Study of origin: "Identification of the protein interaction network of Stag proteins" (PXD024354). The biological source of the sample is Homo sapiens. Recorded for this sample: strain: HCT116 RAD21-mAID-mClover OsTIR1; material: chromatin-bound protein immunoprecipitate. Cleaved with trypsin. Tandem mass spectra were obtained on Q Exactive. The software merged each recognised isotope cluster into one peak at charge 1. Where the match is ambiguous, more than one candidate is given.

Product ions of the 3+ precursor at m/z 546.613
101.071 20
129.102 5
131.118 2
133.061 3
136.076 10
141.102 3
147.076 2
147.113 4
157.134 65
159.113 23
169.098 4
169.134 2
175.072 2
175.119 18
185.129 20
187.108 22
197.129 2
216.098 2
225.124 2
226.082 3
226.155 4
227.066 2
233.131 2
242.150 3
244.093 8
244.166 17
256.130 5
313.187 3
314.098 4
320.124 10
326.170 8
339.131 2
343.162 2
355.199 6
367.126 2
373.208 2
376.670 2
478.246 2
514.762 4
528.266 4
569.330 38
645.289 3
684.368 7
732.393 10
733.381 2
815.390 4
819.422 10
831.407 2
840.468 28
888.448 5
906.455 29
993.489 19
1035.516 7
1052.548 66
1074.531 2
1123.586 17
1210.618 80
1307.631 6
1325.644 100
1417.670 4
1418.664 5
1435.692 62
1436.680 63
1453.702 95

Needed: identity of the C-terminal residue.
Arginine (R)

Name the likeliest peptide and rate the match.
ALQDSAPDRPSPVER
Match confidence: near certain, 99%

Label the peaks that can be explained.
immonium Q at 101.071, internal AP-28 at 141.102, a2 at 157.134, internal AP at 169.098, internal PV-28 at 169.134, y1 at 175.119, b2 at 185.129, internal PV at 197.129, internal QD-28 at 216.098, internal LQ at 242.150, internal QD at 244.093, internal SAP at 256.130, b3 at 313.187, internal PVE at 326.170, y6 at 684.368, y7 at 840.468, y9-17 at 1035.516, y9 at 1052.548, y10 at 1123.586, y11 at 1210.618, y12-18 at 1307.631, y12 at 1325.644, y13-18 at 1435.692, y13-17 at 1436.680, y13 at 1453.702

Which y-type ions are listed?
y1, y6, y7, y9, y10, y11, y12 and y13.

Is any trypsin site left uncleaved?
No.

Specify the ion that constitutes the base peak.
That peak, m/z 1325.644, is y12: the last 12 residues (DSAPDRPSPVER), charge 1+.